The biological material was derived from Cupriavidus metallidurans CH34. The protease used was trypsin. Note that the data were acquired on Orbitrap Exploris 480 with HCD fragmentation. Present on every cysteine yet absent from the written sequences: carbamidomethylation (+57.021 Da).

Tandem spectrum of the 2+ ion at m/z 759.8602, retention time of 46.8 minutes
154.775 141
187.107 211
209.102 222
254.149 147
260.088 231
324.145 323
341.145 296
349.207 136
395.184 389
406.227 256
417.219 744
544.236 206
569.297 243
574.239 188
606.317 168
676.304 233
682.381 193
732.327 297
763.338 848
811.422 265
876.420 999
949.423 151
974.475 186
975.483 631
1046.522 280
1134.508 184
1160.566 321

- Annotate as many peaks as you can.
  internal SV (187.107), b3 (260.088), b4-H2O (341.145), y5 (417.219), b6 (544.236), y8 (676.304), y9 (763.338), y10 (876.420), y11 (975.483), y12 (1046.522), y13 (1160.566)

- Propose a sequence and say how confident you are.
  DGSVNAVLSSGDGGAGR
Probability: 0.99
Likely co-fragmented peptide: VDGNCYEIYGTTK (2+, m/z 760.34): y3 (349.207), y4 (406.227), y5 (569.297), y6 (682.381), y7 (811.422), y9 (1134.508)